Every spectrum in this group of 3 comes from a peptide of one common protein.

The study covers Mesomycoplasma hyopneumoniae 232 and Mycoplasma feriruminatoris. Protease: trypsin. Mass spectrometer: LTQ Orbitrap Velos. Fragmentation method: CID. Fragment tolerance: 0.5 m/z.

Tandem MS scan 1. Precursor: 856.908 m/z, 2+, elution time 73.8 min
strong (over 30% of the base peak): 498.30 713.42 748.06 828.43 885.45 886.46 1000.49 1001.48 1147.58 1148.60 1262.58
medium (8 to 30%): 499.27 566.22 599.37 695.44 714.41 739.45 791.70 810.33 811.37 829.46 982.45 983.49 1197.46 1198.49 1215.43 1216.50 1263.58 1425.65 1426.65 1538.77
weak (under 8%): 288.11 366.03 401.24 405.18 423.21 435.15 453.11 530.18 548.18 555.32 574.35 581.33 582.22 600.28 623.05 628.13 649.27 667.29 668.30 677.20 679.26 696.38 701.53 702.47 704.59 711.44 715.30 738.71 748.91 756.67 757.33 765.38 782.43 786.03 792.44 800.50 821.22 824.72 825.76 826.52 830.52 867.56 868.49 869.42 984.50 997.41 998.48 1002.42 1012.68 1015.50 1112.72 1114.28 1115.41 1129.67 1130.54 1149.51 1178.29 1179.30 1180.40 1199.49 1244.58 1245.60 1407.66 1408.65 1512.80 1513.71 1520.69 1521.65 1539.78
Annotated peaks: 401.24: y3, 423.21: a4, 498.30: y4, 499.27: y4 iso1, 548.18: b5-H2O, 566.22: b5, 581.33: y5-H2O, 599.37: y5, 600.28: y5 iso1, 695.44: y6-H2O, 713.42: y6, 714.41: y6 iso1, 748.06: y13-H2O 2+, 810.33: b7-H2O, 811.37: b7-H2O iso1, 828.43: y7, 829.46: y7 iso1, 868.49: y8-NH3, 869.42: y8-NH3 iso1, 885.45: y8, 886.46: y8 iso1, 982.45: y9-H2O or b9-H2O, 1000.49: y9, 1001.48: y9 iso1, 1130.54: y10-NH3, 1147.58: y10, 1148.60: y10 iso1, 1197.46: b11-H2O, 1215.43: b11, 1216.50: b11 iso1, 1244.58: y11-H2O, 1262.58: y11, 1263.58: y11 iso1, 1425.65: y12 or b13, 1512.80: y13, 1513.71: y13 iso1, 1520.69: b14-H2O, 1521.65: b14-NH3, 1538.77: b14, 1539.78: b14 iso1
Call: LSSYDFDGDNTPIIR (almost certain, 99%)

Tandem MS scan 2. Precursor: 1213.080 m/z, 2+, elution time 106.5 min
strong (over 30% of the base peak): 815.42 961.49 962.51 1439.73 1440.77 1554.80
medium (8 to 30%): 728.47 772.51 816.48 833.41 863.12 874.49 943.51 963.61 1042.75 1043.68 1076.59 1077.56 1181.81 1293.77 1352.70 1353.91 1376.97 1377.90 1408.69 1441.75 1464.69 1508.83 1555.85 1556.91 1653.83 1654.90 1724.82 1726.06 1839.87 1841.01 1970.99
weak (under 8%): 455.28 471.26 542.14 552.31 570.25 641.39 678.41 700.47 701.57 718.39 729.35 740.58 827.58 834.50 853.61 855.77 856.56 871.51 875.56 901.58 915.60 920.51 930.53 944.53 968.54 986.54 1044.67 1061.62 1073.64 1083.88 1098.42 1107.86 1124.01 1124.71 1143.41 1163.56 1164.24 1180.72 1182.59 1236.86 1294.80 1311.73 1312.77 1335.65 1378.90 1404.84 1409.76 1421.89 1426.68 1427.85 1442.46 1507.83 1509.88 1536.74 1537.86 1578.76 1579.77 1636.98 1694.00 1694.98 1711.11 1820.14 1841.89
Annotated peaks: 455.28: b4, 678.41: y5, 772.51: b7, 827.58: y14 2+, 853.61: b8-H2O, 863.12: y15 2+, 871.51: b8, 874.49: y7, 875.56: y7 iso1, 920.51: y16 2+, 943.51: y8-H2O, 961.49: y8, 962.51: y8 iso1, 968.54: b9-H2O, 986.54: b9, 1042.75: y18 2+, 1073.64: b10, 1076.59: y9, 1077.56: y9 iso1, 1163.56: y20 2+, 1335.65: y11-NH3, 1352.70: y11, 1439.73: y12, 1440.77: y12 iso1, 1464.69: b13, 1536.74: y13-H2O, 1554.80: y13, 1555.85: y13 iso1, 1653.83: y14, 1654.90: y14 iso1, 1724.82: y15, 1839.87: y16, 1841.01: y16 iso1, 1970.99: y17
Call: VLELMDAVDSYIDSPVREMDK (almost certain, 99%)

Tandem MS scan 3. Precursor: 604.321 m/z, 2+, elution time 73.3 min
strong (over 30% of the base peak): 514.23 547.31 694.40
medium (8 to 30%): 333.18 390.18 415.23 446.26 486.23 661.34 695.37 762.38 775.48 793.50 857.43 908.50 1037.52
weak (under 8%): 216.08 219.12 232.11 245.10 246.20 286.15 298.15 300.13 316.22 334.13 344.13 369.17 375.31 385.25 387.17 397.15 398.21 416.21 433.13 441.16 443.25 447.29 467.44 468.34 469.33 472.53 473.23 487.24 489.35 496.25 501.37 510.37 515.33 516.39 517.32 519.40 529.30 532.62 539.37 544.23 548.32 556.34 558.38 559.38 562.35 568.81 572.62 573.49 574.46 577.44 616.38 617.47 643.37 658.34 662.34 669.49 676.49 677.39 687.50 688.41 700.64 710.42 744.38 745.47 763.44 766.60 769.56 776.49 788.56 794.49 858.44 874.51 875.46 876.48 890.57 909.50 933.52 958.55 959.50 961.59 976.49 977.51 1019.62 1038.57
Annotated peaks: 232.11: y2, 300.13: b3, 333.18: y3, 397.15: b4-H2O, 398.21: b4-H2O iso1, 415.23: b4, 416.21: b4 iso1, 446.26: y4, 447.29: y4 iso1, 486.23: a5, 496.25: b5-H2O, 514.23: b5, 515.33: b5 iso1, 547.31: y5, 548.32: y5 iso1, 568.81: y10 2+, 643.37: b6-H2O, 661.34: b6, 662.34: b6 iso1, 694.40: y6, 695.37: y6 iso1, 744.38: b7-H2O, 745.47: b7-H2O iso1, 762.38: b7, 763.44: b7 iso1, 775.48: y7-H2O, 793.50: y7, 794.49: y7 iso1, 857.43: b8-H2O, 858.44: b8-H2O iso1, 875.46: b8, 876.48: b8 iso1, 908.50: y8, 909.50: y8 iso1, 958.55: b9-H2O, 959.50: b9-H2O iso1, 976.49: b9, 977.51: b9 iso1, 1037.52: y9, 1038.57: y9 iso1
Call: AVEDVFTITGR (almost certain, 99%)

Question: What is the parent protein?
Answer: Elongation factor Tu (tuf, Q600B6, Mesomycoplasma hyopneumoniae).

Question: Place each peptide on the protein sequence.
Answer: LSSYDFDGDNTPIIR (165-179), VLELMDAVDSYIDSPVREMDK (196-216), AVEDVFTITGR (221-231).

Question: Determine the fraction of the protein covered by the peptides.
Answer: 12%, that is 47 of 402 residues.